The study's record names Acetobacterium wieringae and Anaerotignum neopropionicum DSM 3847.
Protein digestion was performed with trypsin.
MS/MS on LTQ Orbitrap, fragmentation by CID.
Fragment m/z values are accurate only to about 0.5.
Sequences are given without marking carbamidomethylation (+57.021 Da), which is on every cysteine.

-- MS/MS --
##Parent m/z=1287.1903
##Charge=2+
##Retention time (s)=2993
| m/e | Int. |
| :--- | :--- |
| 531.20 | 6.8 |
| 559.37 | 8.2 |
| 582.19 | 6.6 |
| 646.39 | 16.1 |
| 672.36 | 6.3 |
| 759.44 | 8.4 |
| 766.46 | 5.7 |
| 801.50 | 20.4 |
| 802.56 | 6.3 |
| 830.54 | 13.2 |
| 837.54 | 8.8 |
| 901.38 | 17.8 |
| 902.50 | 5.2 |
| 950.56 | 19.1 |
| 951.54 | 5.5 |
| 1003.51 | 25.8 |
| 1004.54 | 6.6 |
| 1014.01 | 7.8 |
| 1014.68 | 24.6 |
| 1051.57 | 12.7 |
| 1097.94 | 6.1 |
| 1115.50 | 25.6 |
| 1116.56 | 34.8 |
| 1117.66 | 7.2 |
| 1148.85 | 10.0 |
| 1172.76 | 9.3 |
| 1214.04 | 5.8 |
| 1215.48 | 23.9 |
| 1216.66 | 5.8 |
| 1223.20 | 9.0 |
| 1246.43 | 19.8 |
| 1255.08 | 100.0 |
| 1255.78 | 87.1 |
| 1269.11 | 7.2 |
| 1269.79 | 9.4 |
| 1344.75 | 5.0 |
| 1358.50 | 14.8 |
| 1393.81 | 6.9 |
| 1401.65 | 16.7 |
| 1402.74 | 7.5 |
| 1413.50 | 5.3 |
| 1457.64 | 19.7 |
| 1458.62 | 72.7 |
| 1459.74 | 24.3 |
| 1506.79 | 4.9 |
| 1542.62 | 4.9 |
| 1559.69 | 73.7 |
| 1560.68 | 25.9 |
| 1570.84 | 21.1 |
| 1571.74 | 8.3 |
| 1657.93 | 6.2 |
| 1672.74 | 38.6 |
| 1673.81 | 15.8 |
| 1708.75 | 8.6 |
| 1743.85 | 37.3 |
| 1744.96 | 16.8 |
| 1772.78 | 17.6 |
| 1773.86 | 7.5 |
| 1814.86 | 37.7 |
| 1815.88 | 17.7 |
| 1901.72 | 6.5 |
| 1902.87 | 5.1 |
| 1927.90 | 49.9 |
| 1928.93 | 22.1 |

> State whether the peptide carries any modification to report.
The answer is yes: oxidation on M3.

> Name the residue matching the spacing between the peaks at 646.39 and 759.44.
Peak-to-peak difference 113.05; matches leucine or isoleucine (L/I), residue mass 113.08.

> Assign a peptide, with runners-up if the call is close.
KAM(+15.99)LADIAALTGGEVISDELGLELK
Conf.: very strong, 99%
Alternative assignments: none

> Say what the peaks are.
y5+	559.37
y6+	672.36
y7+	801.50
y9+	1003.51
y10+	1116.56
y11+	1215.48
y12+	1344.75
y13+	1401.65
y14+	1458.62
y15+	1559.69
y16+	1672.74
y17+	1743.85
y18+	1814.86
y19+	1927.90
y24++	1223.20
b5+	531.20
b6+	646.39
b7+	759.44
b8+	830.54
b9+	901.38
b11+	1115.50
b14+	1358.50
b15+	1457.64
b16+	1570.84
b17+	1657.93
b18+	1772.78
b19+	1901.72
y7+ 13C	802.56
b9+ 13C	902.50
y9+ 13C	1004.54
y10+ 13C	1117.66
y11+ 13C	1216.66
y13+ 13C	1402.74
y14+ 13C	1459.74
y15+ 13C	1560.68
b16+ 13C	1571.74
y16+ 13C	1673.81
y17+ 13C	1744.96
b18+ 13C	1773.86
y18+ 13C	1815.88
b19+ 13C	1902.87
y19+ 13C	1928.93

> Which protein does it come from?
Chaperonin GroEL (groL, A0A1F2PEH1, Acetobacterium wieringae), residues 284 to 308.

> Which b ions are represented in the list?
b5, b6, b7, b8, b9, b11, b14, b15, b16, b17, b18 and b19.

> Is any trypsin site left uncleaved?
Missed sites: 1, after K1.